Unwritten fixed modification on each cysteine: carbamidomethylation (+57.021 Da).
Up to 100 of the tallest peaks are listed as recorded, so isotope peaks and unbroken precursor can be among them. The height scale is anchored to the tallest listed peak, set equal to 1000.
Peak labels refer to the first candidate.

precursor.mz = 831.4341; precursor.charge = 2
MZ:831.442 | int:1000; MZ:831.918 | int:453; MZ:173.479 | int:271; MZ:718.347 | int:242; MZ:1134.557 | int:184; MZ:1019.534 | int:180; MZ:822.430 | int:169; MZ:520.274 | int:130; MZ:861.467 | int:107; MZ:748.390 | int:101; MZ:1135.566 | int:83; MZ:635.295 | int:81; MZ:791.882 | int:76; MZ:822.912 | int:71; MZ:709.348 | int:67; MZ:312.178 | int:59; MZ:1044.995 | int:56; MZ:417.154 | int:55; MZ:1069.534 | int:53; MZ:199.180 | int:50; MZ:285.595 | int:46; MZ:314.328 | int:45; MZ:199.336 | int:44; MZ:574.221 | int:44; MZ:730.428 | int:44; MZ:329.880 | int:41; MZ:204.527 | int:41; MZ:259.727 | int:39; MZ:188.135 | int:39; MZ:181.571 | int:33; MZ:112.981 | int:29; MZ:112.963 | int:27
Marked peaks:
y2 +HR 312.178
y4 +AH 520.274
y5 +D 635.295
y6 +L 748.390
y7 +L 861.467
y9 +GT 1019.534
y10 +D 1134.557
y13++ +SDV 718.347
y13-H2O++ 709.348
a2 199.180
prec-H2O++ 822.430
prec-NH3++ 822.912
y10 iso1 1135.566
Suggested sequence: LISDVDGTLLDAHHR
Chance of being right: 99%
PTMs: none | Chemical formula: C71H116N22O24 | Theoretical neutral mass: 1660.8533 Da | Cleavages seen: 8 of 14 | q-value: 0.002 | From protein: Nucleotide-sugar phosphatase (SJAG_04579, B6K773) | Measured neutral mass: 1660.854 Da | Specificity: one end was not made by the enzyme | Order taken from the database: S3-V5, G7-T8, A12-H13, H14-R15

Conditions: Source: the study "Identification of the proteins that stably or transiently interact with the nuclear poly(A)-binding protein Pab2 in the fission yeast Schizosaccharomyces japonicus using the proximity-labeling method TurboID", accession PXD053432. The sample was obtained from Schizosaccharomyces japonicus. The peptides come from proteins digested with trypsin. Instrument: Orbitrap Fusion (fragmentation by HCD).